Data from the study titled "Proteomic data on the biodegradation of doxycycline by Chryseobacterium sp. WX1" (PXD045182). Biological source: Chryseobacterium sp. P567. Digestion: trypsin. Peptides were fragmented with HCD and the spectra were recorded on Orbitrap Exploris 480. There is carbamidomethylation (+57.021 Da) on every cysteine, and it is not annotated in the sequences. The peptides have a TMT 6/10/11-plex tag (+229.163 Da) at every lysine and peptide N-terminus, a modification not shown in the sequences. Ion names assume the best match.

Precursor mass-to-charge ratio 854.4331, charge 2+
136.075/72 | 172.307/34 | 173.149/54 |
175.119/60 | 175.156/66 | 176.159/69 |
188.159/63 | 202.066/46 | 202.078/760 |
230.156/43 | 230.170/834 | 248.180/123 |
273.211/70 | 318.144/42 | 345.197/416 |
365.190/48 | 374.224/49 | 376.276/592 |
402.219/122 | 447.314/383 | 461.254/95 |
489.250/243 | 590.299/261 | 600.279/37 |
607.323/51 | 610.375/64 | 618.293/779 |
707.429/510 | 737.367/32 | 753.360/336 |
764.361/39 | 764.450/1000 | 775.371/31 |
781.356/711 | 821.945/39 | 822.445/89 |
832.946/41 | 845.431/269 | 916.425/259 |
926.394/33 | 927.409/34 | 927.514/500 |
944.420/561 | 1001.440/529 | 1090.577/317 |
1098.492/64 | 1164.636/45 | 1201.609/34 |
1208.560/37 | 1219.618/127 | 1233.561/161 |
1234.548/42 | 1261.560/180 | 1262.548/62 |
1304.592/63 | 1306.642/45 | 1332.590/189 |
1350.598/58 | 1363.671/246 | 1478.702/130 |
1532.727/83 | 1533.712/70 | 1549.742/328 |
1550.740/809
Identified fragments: 376.276 (y1), 447.314 (y2), 610.375 (y3), 707.429 (y4), 764.450 (y5), 927.514 (y6), 1090.577 (y7), 1219.618 (y8), 1306.642 (y9), 1363.671 (y10), 345.197 (b1), 402.219 (b2), 489.250 (b3), 618.293 (b4), 781.356 (b5), 944.420 (b6), 1001.440 (b7), 1098.492 (b8), 1261.560 (b9), 1332.590 (b10), 1201.609 (y8-H2O), 600.279 (b4-H2O), 374.224 (a2), 461.254 (a3), 590.299 (a4), 753.360 (a5), 916.425 (a6), 1233.561 (a9), 1304.592 (a10), 845.431 (prec-H2O²⁺), 318.144 (internal YGP), 136.075 (imm. Y), 230.170 (tag ion)
Proposed sequence: DGSEYYGPYAK, 99%
Modifications: only the fixed ones | Elemental formula: C73[13C]8H116N14[15N]2O24 | Monoisotopic mass: 1706.8557 Da | Precursor mass error: -2.4 ppm | Intensity explained: 74% | Backbone bonds with an ion: 10 of 10 | Precursor neutral mass: 1706.852 Da